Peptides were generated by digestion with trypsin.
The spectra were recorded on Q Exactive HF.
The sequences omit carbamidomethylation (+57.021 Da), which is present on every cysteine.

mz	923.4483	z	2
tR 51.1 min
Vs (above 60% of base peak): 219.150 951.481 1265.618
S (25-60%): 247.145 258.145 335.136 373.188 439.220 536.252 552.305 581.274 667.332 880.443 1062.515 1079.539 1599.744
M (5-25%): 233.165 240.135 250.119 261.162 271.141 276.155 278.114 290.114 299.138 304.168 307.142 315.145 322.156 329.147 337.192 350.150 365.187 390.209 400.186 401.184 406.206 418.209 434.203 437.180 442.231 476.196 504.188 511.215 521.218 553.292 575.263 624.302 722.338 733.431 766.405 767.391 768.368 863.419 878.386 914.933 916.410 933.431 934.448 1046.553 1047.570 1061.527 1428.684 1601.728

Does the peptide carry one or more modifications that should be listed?
No, nothing to report.

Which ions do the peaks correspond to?
a2	219.150
b2	247.145
int(NY-CO)	250.119
y2-H2O	258.145
int(VGN)	271.141
y2	276.155
int(NY)	278.114
b3	304.168
int(WQ)	315.145
int(YW-CO)	322.156
int(NVD)	329.147
int(GNY)	335.136
int(YW)	350.150
int(ANVD)	400.186
b4-NH3	401.184
b4	418.209
int(VGNY)	434.203
y3	439.220
int(NVDL)	442.231
int(GNYW)	521.218
y4	552.305
b5	581.274
y10-H2O 2+	624.302
y5	667.332
y6	766.405
y7-NH3	863.419
b7-NH3	878.386
y7	880.443
precursor-NH3 2+	914.933
y8-NH3	934.448
y8	951.481
y9-H2O	1061.527
y9-NH3	1062.515
y9	1079.539
y10	1265.618
y11	1428.684
y13	1599.744

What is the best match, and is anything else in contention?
{"FVGNYWQANVDLYEK": "confident, 99%"}